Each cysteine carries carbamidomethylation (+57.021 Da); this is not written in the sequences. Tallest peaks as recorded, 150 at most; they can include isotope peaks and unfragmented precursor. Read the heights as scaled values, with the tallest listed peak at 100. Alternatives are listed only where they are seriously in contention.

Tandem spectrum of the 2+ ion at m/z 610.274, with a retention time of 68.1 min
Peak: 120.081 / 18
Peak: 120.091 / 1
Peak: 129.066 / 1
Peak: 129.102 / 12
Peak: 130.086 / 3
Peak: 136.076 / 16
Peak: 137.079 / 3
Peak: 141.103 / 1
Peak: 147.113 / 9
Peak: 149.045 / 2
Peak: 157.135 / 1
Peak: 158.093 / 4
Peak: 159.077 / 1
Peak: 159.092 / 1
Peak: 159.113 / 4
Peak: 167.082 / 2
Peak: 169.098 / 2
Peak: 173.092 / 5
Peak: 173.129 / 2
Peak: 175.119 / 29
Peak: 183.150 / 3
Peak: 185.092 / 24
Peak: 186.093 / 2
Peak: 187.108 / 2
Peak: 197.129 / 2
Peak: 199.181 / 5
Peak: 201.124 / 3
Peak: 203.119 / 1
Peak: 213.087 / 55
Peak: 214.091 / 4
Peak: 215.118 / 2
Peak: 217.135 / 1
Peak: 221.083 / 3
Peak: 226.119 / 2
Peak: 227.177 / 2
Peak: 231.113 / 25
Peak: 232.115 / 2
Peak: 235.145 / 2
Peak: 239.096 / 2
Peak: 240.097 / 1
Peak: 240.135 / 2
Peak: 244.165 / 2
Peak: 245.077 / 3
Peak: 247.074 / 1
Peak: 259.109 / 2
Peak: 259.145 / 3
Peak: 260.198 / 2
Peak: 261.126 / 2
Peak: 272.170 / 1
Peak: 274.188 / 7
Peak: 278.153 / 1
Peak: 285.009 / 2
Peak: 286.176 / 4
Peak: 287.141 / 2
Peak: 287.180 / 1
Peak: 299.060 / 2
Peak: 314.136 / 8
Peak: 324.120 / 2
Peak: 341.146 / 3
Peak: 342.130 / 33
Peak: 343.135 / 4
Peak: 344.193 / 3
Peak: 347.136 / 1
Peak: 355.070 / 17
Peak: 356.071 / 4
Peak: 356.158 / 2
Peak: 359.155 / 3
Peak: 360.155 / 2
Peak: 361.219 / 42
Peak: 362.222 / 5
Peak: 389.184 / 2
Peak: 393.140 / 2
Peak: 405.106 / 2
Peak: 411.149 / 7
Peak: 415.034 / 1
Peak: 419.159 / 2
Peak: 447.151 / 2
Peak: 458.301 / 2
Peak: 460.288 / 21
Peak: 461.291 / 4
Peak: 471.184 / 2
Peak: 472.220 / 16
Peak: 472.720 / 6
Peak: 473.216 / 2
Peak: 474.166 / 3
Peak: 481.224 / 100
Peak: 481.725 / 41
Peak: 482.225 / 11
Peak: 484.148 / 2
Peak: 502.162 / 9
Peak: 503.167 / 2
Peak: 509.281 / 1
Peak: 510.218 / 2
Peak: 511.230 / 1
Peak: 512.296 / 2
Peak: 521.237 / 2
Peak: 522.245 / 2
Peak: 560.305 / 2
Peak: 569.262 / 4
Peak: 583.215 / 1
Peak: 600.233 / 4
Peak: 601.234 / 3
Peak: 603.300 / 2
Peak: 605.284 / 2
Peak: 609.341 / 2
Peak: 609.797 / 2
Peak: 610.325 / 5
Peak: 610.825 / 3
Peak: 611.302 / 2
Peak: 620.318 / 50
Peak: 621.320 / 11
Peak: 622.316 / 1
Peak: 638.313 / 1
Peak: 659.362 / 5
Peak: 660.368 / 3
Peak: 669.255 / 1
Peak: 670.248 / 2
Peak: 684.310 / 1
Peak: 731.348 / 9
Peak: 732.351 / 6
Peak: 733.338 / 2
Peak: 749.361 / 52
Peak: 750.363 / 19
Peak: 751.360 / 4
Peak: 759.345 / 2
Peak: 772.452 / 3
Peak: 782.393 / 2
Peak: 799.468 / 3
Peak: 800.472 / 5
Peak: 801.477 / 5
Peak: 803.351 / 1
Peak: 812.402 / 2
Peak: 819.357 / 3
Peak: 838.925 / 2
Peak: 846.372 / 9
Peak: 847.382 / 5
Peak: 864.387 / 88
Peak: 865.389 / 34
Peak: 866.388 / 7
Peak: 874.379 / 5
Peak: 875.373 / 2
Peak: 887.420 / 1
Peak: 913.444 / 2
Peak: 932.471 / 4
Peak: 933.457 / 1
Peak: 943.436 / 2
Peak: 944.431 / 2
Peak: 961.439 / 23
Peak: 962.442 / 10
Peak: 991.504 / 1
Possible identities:
  (pyro)-QFPDECVSVR | 99%
Mods: cyclisation to pyroglutamate on the N-terminus
Explained intensity: 76%
Cleavages seen: 8 of 9
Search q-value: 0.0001
Residues whose order the peaks leave open: Q1-F2
Ion assignments: imm(F) at 120.081 | y1-NH3+ at 158.093 | internal-VS-CO at 159.113 | internal-VS-H2O at 169.098 | y1+ at 175.119 | internal-PD-CO at 185.092 | internal-PD-CO isotope at 186.093 | internal-VS at 187.108 | internal-PD at 213.087 | internal-PD isotope at 214.091 | a2+ at 231.113 | a2+ isotope at 232.115 | internal-DE at 245.077 | b2+ at 259.109 | y2+ at 274.188 | internal-VSV at 286.176 | internal-VSV isotope at 287.180 | internal-PDE-H2O at 324.120 | internal-PDE at 342.130 | internal-PDE isotope at 343.135 | y3-NH3+ at 344.193 | internal-CVS at 347.136 | b3+ at 356.158 | internal-FPD at 360.155 | y3+ at 361.219 | y3+ isotope at 362.222 | internal-DEC at 405.106 | y4+ at 460.288 | y4+ isotope at 461.291 | b4+ at 471.184 | y8-H2O++ at 472.220 | y8-H2O++ isotope at 472.720 | y8++ at 481.224 | y8++ isotope at 481.725 | y8++ 2nd isotope at 482.225 | internal-PDEC at 502.162 | internal-PDEC isotope at 503.167 | b5+ at 600.233 | b5+ isotope at 601.234 | y5+ at 620.318 | y5+ isotope at 621.320 | y6-H2O+ at 731.348 | y6-H2O+ isotope at 732.351 | y6+ at 749.361 | y6+ isotope at 750.363 | y6+ 2nd isotope at 751.360 | y7-H2O+ at 846.372 | y7-H2O+ isotope at 847.382 | y7+ at 864.387 | y7+ isotope at 865.389 | y7+ 2nd isotope at 866.388 | y8-H2O+ at 943.436 | y8-H2O+ isotope at 944.431 | y8+ at 961.439 | y8+ isotope at 962.442

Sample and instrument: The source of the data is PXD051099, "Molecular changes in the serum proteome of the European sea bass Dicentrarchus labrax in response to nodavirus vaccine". Sample: Dicentrarchus labrax. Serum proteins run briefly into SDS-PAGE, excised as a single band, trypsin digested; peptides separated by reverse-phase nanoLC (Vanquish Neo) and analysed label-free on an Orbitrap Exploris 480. Sample conditions: material: blood serum. The digesting enzyme was trypsin. Acquisition instrument: Orbitrap Exploris 480.